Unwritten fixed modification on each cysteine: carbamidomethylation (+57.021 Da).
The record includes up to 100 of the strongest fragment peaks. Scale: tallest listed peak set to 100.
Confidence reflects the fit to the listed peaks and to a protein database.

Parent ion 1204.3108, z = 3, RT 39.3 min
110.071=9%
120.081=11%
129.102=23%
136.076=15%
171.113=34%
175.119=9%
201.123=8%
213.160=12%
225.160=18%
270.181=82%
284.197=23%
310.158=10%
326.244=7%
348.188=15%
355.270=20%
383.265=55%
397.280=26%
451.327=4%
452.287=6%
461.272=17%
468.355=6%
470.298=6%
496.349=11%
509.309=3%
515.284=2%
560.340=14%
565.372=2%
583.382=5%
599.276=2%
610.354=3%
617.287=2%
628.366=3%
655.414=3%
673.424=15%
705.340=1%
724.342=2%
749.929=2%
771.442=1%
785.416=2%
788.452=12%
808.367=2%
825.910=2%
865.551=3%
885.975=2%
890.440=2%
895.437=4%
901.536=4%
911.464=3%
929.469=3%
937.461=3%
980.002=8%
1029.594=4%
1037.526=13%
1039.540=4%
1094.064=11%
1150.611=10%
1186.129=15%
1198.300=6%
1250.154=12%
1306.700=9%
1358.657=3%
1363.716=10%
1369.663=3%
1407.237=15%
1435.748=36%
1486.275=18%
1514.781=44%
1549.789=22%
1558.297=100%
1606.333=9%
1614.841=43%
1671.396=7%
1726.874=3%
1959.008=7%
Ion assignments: y3+ = 348.188, y4+ = 461.272, y5+ = 560.340, y6+ = 673.424, y7+ = 788.452, y8+ = 901.536, y9+ = 1029.594, y15+ = 1614.841, y16++ = 885.975, y18+ = 1959.008, y18++ = 980.002, y19++ = 1037.526, y20++ = 1094.064, y21++ = 1150.611, y22++ = 1186.129, y23++ = 1250.154, y24++ = 1306.700, y25++ = 1363.716, y26++ = 1407.237, y27++ = 1435.748, y28++ = 1486.275, y29++ = 1514.781, y30++ = 1558.297, y32++ = 1671.396, b2+ = 171.113, b3+ = 270.181, b4+ = 383.265, b5+ = 496.349, b6+ = 583.382, y1-H2O+ = 129.102, y6-H2O+ = 655.414, y30-NH3++ = 1549.789, y31-NH3++ = 1606.333, b6-H2O+ = 565.372, a4+ = 355.270, a5+ = 468.355, internal-IS = 201.123, internal-VL = 213.160, internal-AVL = 284.197, internal-VLI = 326.244, internal-AVLI = 397.280
First choice: VAVLISGTGSNLQALIDSTREPNSSAQIDIVISNK (high, 99%)
Formula: C154H264N44O55
Calculated monoisotopic mass: 3609.9214 Da
Precursor error: -3.0 ppm
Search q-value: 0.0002
Species: Homo sapiens
Measured neutral mass: 3609.911 Da
Residues the ladder does not order: V1-A2, S18-T19, E21-A26, S33-K35

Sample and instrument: Source organism: Homo sapiens. Enzyme used for proteolysis: trypsin. How were the ions fragmented? By HCD.